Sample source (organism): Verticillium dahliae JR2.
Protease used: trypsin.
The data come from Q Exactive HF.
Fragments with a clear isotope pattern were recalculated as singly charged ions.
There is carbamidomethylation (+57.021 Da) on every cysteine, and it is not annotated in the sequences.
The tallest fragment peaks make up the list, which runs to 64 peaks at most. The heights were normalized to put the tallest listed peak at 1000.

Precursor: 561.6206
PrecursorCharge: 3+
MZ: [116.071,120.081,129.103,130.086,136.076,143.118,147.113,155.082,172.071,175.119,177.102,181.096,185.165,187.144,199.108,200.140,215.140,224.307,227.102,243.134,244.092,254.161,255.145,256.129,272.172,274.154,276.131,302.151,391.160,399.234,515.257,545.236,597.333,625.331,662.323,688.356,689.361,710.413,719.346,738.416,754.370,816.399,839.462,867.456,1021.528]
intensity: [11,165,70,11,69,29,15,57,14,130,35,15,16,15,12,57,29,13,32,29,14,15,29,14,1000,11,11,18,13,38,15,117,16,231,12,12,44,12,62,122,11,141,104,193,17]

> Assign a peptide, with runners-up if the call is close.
{"LERPEIEPGFQDPR": "99%"}

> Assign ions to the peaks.
120.08 [immonium F] | 155.08 [PG internal] | 175.12 [y1] | 199.11 [PE-CO internal] | 215.14 [a2] | 227.10 [PE internal] | 243.13 [b2] | 244.09 [QD internal] | 254.16 [y2-H2O] | 255.15 [y2-NH3] | 272.17 [y2] | 302.15 [PGF internal] | 391.16 [FQD internal] | 399.23 [b3] | 515.26 [y4] | 545.24 [PGFQD internal] | 597.33 [a5] | 625.33 [b5] | 662.32 [y5] | 719.35 [y6] | 738.42 [b6] | 816.40 [y7] | 839.46 [a7] | 867.46 [b7] | 1021.53 [b9]